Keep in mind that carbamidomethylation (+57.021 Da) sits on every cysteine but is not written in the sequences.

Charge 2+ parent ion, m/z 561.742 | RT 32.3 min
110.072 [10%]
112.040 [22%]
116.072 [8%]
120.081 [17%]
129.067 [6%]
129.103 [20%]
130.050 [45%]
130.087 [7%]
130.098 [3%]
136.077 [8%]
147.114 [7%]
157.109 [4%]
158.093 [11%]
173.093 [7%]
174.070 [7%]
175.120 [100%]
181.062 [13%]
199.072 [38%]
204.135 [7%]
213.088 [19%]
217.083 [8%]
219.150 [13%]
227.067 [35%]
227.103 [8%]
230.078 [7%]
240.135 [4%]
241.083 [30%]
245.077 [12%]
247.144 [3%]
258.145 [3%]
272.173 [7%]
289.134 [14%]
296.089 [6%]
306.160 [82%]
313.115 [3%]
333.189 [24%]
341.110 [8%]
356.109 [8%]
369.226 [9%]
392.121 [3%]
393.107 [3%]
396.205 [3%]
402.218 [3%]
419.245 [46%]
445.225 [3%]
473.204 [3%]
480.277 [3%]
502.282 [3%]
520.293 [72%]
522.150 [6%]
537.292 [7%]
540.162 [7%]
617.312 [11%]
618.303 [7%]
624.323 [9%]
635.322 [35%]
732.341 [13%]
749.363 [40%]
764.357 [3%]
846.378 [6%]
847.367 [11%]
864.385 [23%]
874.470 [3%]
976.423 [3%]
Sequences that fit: {"[Carbamyl]-SQDNDTLMR": "90%"}
PTMs: carbamylation on the N-terminus; Theoretical neutral mass: 1121.4771 Da; Explained intensity: 55%; Backbone bonds with an ion: 7 of 8; Protein: Tubby-related protein 2 (TULP2, O00295); Measured neutral mass: 1121.469 Da; Order not shown by the fragments: S1-Q2
Peaks accounted for:
110.072 [10%] <?>
112.040 [22%] <?>
116.072 [8%] <?>
120.081 [17%] <?>
129.067 [6%] <?>
129.103 [20%] <?>
130.050 [45%] <?>
130.087 [7%] <?>
130.098 [3%] <?>
136.077 [8%] <?>
147.114 [7%] <?>
157.109 [4%] <y1-H2O>
158.093 [11%] <y1-NH3>
173.093 [7%] <?>
174.070 [7%] <?>
175.120 [100%] <y1>
181.062 [13%] <?>
199.072 [38%] <internal-DT-H2O>
204.135 [7%] <?>
213.088 [19%] <?>
217.083 [8%] <internal-DT>
219.150 [13%] <?>
227.067 [35%] <?>
227.103 [8%] <?>
230.078 [7%] <internal-DN>
240.135 [4%] <?>
241.083 [30%] <?>
245.077 [12%] <?>
247.144 [3%] <?>
258.145 [3%] <?>
272.173 [7%] <?>
289.134 [14%] <y2-NH3>
296.089 [6%] <?>
306.160 [82%] <y2>
313.115 [3%] <?>
333.189 [24%] <?>
341.110 [8%] <?>
356.109 [8%] <?>
369.226 [9%] <?>
392.121 [3%] <?>
393.107 [3%] <?>
396.205 [3%] <?>
402.218 [3%] <y3-NH3>
419.245 [46%] <y3>
445.225 [3%] <?>
473.204 [3%] <?>
480.277 [3%] <?>
502.282 [3%] <y4-H2O>
520.293 [72%] <y4>
522.150 [6%] <?>
537.292 [7%] <?>
540.162 [7%] <?>
617.312 [11%] <y5-H2O>
618.303 [7%] <?>
624.323 [9%] <?>
635.322 [35%] <y5>
732.341 [13%] <y6-NH3>
749.363 [40%] <y6>
764.357 [3%] <?>
846.378 [6%] <y7-H2O>
847.367 [11%] <y7-NH3>
864.385 [23%] <y7>
874.470 [3%] <?>
976.423 [3%] <?>

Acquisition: The origin of the sample is Homo sapiens. The protein sample was treated with trypsin for digestion. Method used for fragmentation: HCD.